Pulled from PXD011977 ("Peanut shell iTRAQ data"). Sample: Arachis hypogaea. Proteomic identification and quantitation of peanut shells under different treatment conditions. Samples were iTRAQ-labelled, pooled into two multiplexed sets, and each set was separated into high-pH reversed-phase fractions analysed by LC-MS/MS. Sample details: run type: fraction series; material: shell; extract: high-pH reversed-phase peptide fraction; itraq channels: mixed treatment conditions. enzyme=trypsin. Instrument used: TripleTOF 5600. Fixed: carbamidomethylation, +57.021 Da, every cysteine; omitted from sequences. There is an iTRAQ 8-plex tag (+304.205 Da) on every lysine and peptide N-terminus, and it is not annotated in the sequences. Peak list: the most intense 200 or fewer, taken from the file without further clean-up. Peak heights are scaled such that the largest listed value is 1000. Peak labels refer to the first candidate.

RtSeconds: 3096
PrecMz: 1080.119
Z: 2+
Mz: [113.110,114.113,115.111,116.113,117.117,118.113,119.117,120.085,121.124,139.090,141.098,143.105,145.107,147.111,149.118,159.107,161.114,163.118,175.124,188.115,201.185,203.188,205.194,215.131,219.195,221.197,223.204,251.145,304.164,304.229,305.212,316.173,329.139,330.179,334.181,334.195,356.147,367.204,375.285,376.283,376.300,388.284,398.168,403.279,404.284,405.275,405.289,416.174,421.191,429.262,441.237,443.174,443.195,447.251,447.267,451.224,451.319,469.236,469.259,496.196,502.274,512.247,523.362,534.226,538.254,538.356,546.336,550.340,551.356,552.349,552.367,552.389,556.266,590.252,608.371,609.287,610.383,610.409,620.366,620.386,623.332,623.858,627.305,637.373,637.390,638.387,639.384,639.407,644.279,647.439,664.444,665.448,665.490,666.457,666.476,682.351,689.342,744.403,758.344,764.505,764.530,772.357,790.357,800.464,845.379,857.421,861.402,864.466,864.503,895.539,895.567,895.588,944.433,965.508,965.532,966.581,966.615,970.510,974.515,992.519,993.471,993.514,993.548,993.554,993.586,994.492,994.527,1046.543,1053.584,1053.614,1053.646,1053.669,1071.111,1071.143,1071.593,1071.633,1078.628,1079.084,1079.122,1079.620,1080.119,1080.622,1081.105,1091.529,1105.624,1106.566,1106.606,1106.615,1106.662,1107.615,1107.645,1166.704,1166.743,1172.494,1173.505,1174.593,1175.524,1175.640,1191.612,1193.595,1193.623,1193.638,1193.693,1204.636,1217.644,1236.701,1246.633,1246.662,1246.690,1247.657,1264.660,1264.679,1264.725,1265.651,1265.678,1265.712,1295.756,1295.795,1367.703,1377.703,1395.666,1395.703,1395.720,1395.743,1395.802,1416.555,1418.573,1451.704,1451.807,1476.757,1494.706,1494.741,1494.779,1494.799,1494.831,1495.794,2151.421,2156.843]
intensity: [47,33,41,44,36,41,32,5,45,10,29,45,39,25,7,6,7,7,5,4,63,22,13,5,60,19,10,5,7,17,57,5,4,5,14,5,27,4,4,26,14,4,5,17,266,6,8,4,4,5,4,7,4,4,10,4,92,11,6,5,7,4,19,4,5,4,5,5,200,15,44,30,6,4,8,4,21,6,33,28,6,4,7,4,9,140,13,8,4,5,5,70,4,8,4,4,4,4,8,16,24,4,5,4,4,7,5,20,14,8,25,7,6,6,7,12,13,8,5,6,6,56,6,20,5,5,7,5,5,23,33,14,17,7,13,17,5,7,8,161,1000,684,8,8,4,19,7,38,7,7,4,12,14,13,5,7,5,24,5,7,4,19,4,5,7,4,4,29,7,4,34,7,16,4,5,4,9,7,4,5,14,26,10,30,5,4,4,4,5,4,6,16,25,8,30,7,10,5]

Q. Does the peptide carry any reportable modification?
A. No, there is none to report.

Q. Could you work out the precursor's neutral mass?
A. With 1.00728 as the proton mass, (m/z − 1.00728) × 2 = 2158.223 Da.

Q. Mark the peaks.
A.
  451.319 y1
  552.367 y2
  665.448 y3
  764.530 y4
  895.567 y5
  966.581 y6
  1053.614 y7
  1166.704 y8
  1295.756 y9
  404.284 b1
  551.356 b2
  638.387 b3
  864.466 b5
  993.514 b6
  1106.606 b7
  1193.638 b8
  1264.679 b9
  1395.720 b10
  1494.779 b11
  647.439 y3-H2O
  620.366 b3-H2O
  1175.640 b8-H2O
  1246.662 b9-H2O
  1377.703 b10-H2O
  1476.757 b11-H2O
  376.283 a1
  523.362 a2
  610.383 a3
  965.532 a6
  1071.111 parent-H2O++
  1071.593 parent-NH3++
  1080.119 parent++
  356.147 internal PEE
  556.266 internal PEEIS
  305.212 whole tag
  113.110 tag reporter
  114.113 tag reporter
  115.111 tag reporter
  116.113 tag reporter
  117.117 tag reporter
  118.113 tag reporter
  119.117 tag reporter
  405.289 b1 13C
  639.384 b3 13C
  666.457 y3 13C
  1080.622 parent++ 13C
  1107.615 b7 13C
  1247.657 b9-H2O 13C
  1265.678 b9 13C
  1495.794 b11 13C

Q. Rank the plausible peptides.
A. VFSPEEISAMVLTK [firm, 99%]

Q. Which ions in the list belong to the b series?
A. b1, b2, b3, b5, b6, b7, b8, b9, b10 and b11.

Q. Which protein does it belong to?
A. Luminal-binding protein (Ahy_A06g027383, A0A445CNH5), residues 170 to 183; the same sequence is also encoded elsewhere (other genes: 4).